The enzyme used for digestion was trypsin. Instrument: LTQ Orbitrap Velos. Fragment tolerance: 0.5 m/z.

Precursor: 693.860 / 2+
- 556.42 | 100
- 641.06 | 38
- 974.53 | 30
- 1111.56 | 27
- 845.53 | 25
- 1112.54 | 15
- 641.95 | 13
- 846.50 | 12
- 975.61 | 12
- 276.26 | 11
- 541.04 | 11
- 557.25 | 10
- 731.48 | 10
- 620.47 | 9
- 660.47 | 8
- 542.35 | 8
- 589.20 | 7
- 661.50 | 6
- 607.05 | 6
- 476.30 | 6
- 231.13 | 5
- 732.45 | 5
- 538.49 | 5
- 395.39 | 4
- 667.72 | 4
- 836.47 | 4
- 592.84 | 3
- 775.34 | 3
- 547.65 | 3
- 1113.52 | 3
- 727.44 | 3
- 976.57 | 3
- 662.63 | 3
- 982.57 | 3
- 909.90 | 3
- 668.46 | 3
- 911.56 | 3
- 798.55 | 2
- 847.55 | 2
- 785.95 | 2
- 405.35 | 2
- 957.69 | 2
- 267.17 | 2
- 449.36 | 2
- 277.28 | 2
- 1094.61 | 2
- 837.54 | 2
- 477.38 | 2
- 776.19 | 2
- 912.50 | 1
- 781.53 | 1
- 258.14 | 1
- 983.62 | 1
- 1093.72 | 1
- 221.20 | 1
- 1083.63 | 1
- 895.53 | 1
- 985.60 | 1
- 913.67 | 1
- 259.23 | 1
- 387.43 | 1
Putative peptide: FKHENAALAETR, almost certain, 99%
PTMs: none
Molecular formula: C60H95N19O19
Explained intensity: 62%
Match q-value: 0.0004
Stretches of unproven order: K2-H3, E10-R12
Ions assigned:
ion	m/z
y3	405.35
y4	476.30
y6	660.47
y7	731.48
y8	845.53
y9	974.53
y11++	620.47
b4	542.35
b6	727.44
b7	798.55
b8	911.56
b9	982.57
b3-H2O	395.39
y2 or b2	276.26
y10++ or b10++	556.42
y10 or b10	1111.56
y4 13C	477.38
y7 13C	732.45
y8 13C	846.50
b8 13C	912.50
y9 13C	975.61
b9 13C	983.62